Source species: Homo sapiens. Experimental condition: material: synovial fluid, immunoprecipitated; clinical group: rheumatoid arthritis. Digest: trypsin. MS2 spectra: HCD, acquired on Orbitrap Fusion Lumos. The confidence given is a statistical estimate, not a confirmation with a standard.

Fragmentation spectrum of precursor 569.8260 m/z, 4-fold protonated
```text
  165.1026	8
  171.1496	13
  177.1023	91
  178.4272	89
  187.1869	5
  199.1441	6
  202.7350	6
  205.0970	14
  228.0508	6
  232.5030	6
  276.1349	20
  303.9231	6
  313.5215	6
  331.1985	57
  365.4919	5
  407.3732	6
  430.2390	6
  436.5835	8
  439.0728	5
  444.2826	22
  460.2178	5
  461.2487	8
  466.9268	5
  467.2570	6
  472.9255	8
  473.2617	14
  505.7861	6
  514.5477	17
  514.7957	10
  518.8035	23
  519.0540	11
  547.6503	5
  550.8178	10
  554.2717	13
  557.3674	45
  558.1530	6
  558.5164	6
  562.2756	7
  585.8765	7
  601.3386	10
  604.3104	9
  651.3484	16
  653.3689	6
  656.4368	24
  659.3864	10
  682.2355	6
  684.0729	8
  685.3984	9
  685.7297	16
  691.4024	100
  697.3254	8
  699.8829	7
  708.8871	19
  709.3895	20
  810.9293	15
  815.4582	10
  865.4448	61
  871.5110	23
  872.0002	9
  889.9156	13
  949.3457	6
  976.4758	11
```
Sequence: GFPSVLRGGKYAATSQVLLPSK
Conf.: 90%
PTMs: none
Theoretical neutral mass: 2275.2689 Da
Mass error: +2.7 ppm
Share of listed intensity explained: 41%
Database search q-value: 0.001
Neutral mass: 2275.275 Da
Order not shown by the fragments: G1-F2, P3-L6, R7-Q16, P20-K22
Fragment matches: {"331.1985": "y3", "444.2826": "y4", "557.3674": "y5", "656.4368": "y6", "691.4024": "y20^3+", "518.8035": "y20^4+", "205.0970": "b2", "601.3386": "b6", "810.9293": "b16^2+", "177.1023": "a2", "519.0540": "y20^4+ isotope"}